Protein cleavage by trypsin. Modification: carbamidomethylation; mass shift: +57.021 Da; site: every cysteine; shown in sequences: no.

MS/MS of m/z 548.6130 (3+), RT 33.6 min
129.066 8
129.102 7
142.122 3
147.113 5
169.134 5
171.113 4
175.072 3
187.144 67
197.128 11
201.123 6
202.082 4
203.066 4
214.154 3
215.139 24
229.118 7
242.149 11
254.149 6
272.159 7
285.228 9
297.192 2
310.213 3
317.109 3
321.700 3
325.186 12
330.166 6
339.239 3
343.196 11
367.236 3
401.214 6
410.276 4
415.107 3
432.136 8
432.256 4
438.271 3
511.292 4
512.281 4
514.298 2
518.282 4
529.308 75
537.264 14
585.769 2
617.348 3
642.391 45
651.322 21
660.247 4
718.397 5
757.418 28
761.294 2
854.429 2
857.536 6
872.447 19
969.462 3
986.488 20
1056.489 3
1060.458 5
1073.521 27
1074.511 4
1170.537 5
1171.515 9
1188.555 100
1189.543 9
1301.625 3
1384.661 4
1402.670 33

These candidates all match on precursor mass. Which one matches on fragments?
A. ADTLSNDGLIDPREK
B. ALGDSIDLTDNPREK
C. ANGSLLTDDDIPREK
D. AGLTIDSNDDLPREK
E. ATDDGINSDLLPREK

D
Counting the matched b and y ions gives 4 for A, 5 for B, 7 for C, 17 for D and 5 for E.

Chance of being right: 0.99
Peak annotations: 1188.555 y10; 529.308 y4; 187.144 int. LT-CO; 642.391 y5; 1402.670 y12; 757.418 y6; 1073.521 y9; 215.139 int. LT; 651.322 y11^2; 986.488 y8; 872.447 y7; 537.264 y9^2; 325.186 b4-H2O; 197.128 int. LT-H2O; 242.149 b3; 343.196 b4; 1171.515 y10-NH3; 432.136 int. DSND; 129.066 b2; 272.159 int. GLT; 129.102 y1-H2O; 229.118 int. ID; 330.166 int. TID; 254.149 int. GLT-H2O; 201.123 int. ID-CO; 147.113 y1; 1170.537 y10-H2O; 511.292 y4-H2O; 432.256 y3; 512.281 y4-NH3; 203.066 int. DS; 202.082 int. SN; 1384.661 y12-H2O; 171.113 int. GL; 1301.625 y11; 317.109 int. DSN; 1056.489 y9-NH3; 321.700 y5^2; 438.271 b5-H2O; 175.072 int. DS-CO; 214.154 a3; 969.462 y8-NH3; 854.429 y7-H2O; 585.769 y10-H2O^2